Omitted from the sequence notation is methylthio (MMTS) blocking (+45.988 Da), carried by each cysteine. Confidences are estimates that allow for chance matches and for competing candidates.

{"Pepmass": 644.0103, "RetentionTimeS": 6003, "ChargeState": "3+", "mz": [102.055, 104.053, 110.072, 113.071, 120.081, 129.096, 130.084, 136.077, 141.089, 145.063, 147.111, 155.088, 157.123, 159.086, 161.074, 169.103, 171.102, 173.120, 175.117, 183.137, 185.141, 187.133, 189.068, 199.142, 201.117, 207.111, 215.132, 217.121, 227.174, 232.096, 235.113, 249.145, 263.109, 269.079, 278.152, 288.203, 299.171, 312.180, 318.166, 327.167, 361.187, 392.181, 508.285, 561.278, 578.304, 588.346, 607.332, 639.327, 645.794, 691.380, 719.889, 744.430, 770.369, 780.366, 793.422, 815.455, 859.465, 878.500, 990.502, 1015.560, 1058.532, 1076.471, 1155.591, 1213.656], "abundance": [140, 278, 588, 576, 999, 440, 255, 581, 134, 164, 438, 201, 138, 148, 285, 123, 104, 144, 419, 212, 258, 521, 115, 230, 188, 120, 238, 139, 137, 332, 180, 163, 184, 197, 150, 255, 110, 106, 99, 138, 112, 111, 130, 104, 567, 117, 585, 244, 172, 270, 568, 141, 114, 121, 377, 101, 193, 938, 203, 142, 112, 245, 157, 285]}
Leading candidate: SGSLFGPAPTHPGLHIWR
Chance of being right: 99%
Alternatives: none found
Calculated mass: 1929.0009 Da | Precursor error: +4.2 ppm | Cleavages seen: 9 of 17 | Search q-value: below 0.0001 | Taxon: Gallus gallus | Observed mass: 1929.009 Da | Residues whose order the peaks leave open: S1-G2, P7-A8, P9-T10, P12-W17
Ions assigned: 175.12 = y1; 878.50 = y7; 1015.56 = y8; 508.29 = y8++; 1213.66 = y10; 607.33 = y10++; 691.38 = y12++; 719.89 = y13++; 793.42 = y14++; 145.06 = b2; 232.10 = b3; 327.17 = b4-H2O; 110.07 = H immonium; 120.08 = F immonium

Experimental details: Taxon: Gallus gallus. Sample details: strain: specific-pathogen-free White Leghorn; material: spleen; time: 4 days post-infection. Proteins were proteolysed with trypsin. Which instrument? Q Exactive.